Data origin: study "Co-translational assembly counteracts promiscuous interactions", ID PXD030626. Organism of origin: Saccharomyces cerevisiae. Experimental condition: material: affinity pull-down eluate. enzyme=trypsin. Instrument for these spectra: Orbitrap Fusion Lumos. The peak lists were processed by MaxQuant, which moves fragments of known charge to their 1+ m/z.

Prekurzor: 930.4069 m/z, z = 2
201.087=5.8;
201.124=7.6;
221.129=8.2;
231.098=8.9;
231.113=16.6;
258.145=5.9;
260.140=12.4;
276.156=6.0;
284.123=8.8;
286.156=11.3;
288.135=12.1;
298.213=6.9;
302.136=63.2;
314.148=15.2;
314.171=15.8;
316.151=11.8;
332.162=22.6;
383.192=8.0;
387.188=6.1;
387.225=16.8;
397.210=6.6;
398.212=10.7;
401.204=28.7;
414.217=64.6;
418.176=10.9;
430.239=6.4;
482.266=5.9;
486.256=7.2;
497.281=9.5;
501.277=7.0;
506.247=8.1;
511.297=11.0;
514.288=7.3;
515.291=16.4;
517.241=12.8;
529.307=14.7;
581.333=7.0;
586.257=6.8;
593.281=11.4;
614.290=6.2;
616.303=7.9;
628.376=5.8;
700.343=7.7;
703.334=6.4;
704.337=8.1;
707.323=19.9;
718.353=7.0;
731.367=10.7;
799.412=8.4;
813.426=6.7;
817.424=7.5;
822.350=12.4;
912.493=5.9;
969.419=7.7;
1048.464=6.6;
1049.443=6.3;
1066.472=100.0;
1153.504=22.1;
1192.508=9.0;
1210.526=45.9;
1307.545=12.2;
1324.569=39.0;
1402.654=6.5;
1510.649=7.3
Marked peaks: y2 +EK = 276.156; y4 +TE = 506.247; y5 +S = 593.281; y7 +DN = 822.350; y8 +F = 969.419; y9 +P = 1066.472; y11 +GS = 1210.526; y12 +N = 1324.569; y13 +W = 1510.649; b6 = 707.323; b10 = 1153.504; y2-H2O = 258.145; y3-H2O = 387.188; y9-H2O = 1048.464; y9-NH3 = 1049.443; y11-H2O = 1192.508; y12-NH3 = 1307.545; b2-H2O = 231.113; b3-H2O = 332.162; a2 = 221.129; TE internal = 231.098; TW-CO internal = 260.140; TW internal = 288.135
Matches:
1. FTTWNGSPFDNSTEEK [very high]
Calculated monoisotopic mass: 1858.8010 Da; Intensity explained: 45%; Cleavages seen: 11 of 15; Source protein: Nucleoporin NUP192 (NUP192, P47054); Taxon: Saccharomyces cerevisiae